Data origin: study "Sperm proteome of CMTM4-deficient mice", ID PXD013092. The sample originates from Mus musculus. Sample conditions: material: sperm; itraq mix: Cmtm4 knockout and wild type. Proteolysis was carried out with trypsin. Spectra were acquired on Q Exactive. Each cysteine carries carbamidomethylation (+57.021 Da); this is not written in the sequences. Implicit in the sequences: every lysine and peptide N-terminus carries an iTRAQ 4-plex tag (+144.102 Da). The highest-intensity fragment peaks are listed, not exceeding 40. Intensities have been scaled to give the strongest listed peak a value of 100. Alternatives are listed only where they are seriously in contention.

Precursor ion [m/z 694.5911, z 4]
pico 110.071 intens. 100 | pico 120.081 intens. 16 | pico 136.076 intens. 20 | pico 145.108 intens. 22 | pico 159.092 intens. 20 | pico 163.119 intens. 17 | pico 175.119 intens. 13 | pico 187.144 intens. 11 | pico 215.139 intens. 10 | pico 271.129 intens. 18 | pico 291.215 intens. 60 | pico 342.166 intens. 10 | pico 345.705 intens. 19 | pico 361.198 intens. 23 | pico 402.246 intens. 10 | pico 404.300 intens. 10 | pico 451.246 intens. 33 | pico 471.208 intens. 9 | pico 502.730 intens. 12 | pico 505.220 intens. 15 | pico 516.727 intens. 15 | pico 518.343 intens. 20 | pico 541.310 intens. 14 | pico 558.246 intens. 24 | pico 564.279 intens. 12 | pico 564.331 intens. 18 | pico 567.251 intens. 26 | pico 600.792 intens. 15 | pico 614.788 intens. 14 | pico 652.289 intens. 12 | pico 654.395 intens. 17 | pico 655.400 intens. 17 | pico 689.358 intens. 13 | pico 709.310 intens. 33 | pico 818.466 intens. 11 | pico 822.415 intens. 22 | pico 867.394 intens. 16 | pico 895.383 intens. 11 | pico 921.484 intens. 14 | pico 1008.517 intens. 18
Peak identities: 291.22 is y1 | 451.25 is y2 | 564.33 is y3 | 822.42 is y5 | 921.48 is y6 | 1008.52 is y7 | 505.22 is b3 | 652.29 is b4 | 709.31 is b5 | 895.38 is b6 | 516.73 is b7++ | 567.25 is b8++ | 558.25 is b8-H2O++ | 614.79 is b9-H2O++ | 867.39 is a6 | 187.14 is int(TI-CO) | 215.14 is int(TI) | 110.07 is imm(H) | 120.08 is imm(F) | 159.09 is imm(W) | 145.11 is whole tag
Peptide call: CEAFGWHTIIVDGHSVEELCK
Estimated probability: 0.99
Other contenders: nothing close
Mods: only the fixed ones
Molecular formula: C117[13C]6H187N31[15N]2O36S2
Theoretical neutral mass: 2774.3400 Da
Explained intensity: 64%
Backbone bonds with an ion: 12 of 20
Protein match: Transketolase (Tkt, P40142)
Residues: 206-226
Protein's organism: Mus musculus
Stretches of unproven order: C1-A3, I9-H14